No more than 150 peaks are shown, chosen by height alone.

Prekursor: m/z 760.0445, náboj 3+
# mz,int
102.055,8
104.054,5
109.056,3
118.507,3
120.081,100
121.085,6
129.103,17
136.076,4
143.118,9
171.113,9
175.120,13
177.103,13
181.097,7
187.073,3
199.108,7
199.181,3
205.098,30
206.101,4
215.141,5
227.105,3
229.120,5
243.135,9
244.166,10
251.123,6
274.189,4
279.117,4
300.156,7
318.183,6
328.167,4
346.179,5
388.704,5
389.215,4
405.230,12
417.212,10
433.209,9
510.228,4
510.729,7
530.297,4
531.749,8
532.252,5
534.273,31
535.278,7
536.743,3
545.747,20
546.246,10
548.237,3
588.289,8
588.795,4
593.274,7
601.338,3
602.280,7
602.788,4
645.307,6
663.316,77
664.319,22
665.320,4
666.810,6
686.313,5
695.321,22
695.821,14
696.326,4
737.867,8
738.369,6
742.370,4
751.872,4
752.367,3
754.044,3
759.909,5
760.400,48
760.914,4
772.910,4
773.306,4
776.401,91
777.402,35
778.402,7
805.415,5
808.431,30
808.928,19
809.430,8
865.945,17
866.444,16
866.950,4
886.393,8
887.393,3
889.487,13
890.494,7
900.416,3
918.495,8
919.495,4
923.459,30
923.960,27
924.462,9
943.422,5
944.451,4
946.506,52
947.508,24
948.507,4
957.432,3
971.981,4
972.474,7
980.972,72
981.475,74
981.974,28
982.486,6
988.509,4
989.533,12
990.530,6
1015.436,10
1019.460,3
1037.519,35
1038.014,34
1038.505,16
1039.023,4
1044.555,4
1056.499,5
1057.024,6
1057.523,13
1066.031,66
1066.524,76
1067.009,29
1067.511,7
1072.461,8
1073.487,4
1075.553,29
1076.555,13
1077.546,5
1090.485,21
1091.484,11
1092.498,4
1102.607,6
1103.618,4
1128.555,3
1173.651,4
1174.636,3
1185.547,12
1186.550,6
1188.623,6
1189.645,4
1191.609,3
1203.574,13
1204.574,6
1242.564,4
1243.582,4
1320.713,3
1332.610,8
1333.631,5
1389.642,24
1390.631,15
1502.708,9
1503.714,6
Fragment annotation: [(175.120, "y1 +R"), (274.189, "y2 +V"), (405.230, "y3 +M"), (534.273, "y4 +E"), (663.316, "y5 +E"), (776.401, "y6 +I"), (388.704, "y6(2+)"), (889.487, "y7 +I"), (946.506, "y8 +G"), (1075.553, "y9 +E"), (772.910, "y13(2+)"), (808.431, "y14(2+) +A"), (865.945, "y15(2+) +D"), (923.459, "y16(2+) +D"), (980.972, "y17(2+) +D"), (1037.519, "y18(2+) +L"), (1066.031, "y19(2+) +G"), (205.098, "b2 +FG"), (318.183, "b3 +L"), (433.209, "b4 +D"), (548.237, "b5 +D"), (510.228, "b9(2+)"), (1090.485, "b10 +A"), (545.747, "b10(2+)"), (1203.574, "b11 +L"), (1332.610, "b12 +E"), (666.810, "b12(2+)"), (1389.642, "b13 +G"), (695.321, "b13(2+)"), (1502.708, "b14 +I"), (645.307, "y5-18"), (1057.024, "y19-18(2+)"), (536.743, "b10-18(2+)"), (686.313, "b13-18(2+)"), (177.103, "a2"), (754.044, "prec-18(3+)"), (143.118, "internal GL-28"), (171.113, "internal GL"), (187.073, "internal DA"), (215.141, "internal LE-28"), (229.120, "internal LD"), (243.135, "internal LE"), (300.156, "internal LEG"), (102.055, "imm. E"), (104.054, "imm. M"), (120.081, "imm. F"), (121.085, "imm. F M+1"), (206.101, "b2 M+1"), (535.278, "y4 M+1"), (546.246, "b10(2+) M+1"), (664.319, "y5 M+1"), (665.320, "y5 M+2"), (695.821, "b13(2+) M+1"), (696.326, "b13(2+) M+2"), (777.402, "y6 M+1"), (778.402, "y6 M+2"), (808.928, "y14(2+) M+1"), (809.430, "y14(2+) M+2"), (866.444, "y15(2+) M+1"), (866.950, "y15(2+) M+2"), (890.494, "y7 M+1"), (923.960, "y16(2+) M+1"), (924.462, "y16(2+) M+2"), (947.508, "y8 M+1"), (948.507, "y8 M+2"), (981.475, "y17(2+) M+1"), (981.974, "y17(2+) M+2"), (1038.014, "y18(2+) M+1"), (1057.523, "y19-18(2+) M+1"), (1066.524, "y19(2+) M+1"), (1076.555, "y9 M+1"), (1091.484, "b10 M+1"), (1204.574, "b11 M+1"), (1503.714, "b14 M+1")]
Putative IDs:
  FGLDDDAREALEGIIEEMVR | 0.99
Modified residues: none; Chemical formula: C97H156N26O35S; Matched intensity: 74%; Cleavages seen: 18 of 19; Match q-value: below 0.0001; Taxon: Nitratidesulfovibrio vulgaris; Observed mass: 2277.112 Da; Order taken from the database: R8-E9

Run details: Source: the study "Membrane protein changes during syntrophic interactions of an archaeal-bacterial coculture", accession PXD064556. The study's record names Nitratidesulfovibrio vulgaris str. Hildenborough and Methanococcus maripaludis S2. The sample: material: whole cells; medium: CCMA medium, anaerobic, 37 °C; time: stationary phase. Protease for the digest: trypsin. The measurements used Orbitrap Exploris 480 as the mass spectrometer and HCD for fragmentation.